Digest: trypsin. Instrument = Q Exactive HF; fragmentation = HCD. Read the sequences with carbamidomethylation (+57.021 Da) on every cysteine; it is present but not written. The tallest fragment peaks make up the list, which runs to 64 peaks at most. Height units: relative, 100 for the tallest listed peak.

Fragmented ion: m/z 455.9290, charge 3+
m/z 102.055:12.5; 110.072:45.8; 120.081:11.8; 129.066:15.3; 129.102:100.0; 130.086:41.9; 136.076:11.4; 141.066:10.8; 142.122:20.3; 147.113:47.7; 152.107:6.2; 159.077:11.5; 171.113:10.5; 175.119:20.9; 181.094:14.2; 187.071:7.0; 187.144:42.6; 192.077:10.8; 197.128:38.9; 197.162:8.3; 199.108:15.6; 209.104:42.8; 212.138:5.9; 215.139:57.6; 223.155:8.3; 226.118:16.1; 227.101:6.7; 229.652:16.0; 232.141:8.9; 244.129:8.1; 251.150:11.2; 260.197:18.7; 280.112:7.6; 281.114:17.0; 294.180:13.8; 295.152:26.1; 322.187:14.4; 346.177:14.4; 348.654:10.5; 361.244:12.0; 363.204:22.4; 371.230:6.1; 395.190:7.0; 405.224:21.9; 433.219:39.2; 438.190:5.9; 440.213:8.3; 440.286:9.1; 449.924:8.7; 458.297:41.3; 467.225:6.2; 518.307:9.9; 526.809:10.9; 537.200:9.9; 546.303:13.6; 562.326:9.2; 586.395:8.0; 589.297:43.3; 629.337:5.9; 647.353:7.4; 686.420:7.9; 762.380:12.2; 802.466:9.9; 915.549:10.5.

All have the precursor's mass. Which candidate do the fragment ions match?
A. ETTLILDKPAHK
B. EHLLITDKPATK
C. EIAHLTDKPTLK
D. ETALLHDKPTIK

EIAHLTDKPTLK, choice C. The matched b and y ions number 1 for A, 1 for B, 11 for C and 6 for D.

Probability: 99%
Peak assignments: 102.055 = a1+, 110.072 = imm(H), 129.102 = y1-H2O+, 130.086 = y1-NH3+, 147.113 = y1+, 215.139 = a2+, 226.118 = b4++, 229.652 = y4++, 260.197 = y2+, 322.187 = internal IAH, 361.244 = y3+, 433.219 = b4-H2O+, 440.286 = y4-H2O+, 449.924 = precursor-H2O+++, 458.297 = y4+, 467.225 = internal HLTD, 526.809 = y9++, 546.303 = b5-H2O+, 562.326 = y10++, 586.395 = y5+, 647.353 = b6-H2O+, 762.380 = b7-H2O+, 802.466 = y7+, 915.549 = y8+